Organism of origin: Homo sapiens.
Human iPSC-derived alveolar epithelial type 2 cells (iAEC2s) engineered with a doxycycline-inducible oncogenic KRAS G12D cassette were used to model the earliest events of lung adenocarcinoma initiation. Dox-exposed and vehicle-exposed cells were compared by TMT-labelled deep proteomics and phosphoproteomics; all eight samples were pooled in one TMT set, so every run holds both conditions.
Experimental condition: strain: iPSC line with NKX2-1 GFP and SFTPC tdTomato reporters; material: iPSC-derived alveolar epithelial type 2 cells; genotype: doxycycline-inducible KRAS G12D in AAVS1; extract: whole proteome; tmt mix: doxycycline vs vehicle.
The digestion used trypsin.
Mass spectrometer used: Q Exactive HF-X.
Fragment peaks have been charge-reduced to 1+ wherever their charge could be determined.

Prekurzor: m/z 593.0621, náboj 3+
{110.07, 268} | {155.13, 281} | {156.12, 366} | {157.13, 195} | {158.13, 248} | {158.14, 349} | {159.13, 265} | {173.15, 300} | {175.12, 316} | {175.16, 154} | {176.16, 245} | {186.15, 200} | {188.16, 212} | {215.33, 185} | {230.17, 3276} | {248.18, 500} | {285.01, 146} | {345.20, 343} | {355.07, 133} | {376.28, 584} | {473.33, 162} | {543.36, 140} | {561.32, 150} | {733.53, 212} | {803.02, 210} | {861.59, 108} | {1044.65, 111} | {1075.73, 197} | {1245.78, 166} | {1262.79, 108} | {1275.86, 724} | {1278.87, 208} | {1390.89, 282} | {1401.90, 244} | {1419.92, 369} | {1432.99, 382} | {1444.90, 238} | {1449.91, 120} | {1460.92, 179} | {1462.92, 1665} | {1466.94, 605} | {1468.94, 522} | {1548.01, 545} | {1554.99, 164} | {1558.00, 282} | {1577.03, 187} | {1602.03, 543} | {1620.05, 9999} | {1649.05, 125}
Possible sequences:
1. (+229.16)-DK(+229.16)TLQK(+229.16)K(+229.16) (confidence 90%)
Modifications: a TMT 6/10/11-plex tag on the N-terminus, a TMT 6/10/11-plex tag on K2, a TMT 6/10/11-plex tag on K6 and a TMT 6/10/11-plex tag on K7 | Calculated monoisotopic mass: 1776.1644 Da | Precursor error: +0.0 ppm | Cleavages seen: 5 of 6 | Residues whose order the peaks leave open: T3-L4
Labelled peaks:
mz,ion
230.17,intact tag
345.20,b1+
376.28,y1+
733.53,y2+
861.59,y3+
1044.65,b5+
1075.73,y5+
1401.90,b6+
1432.99,y6+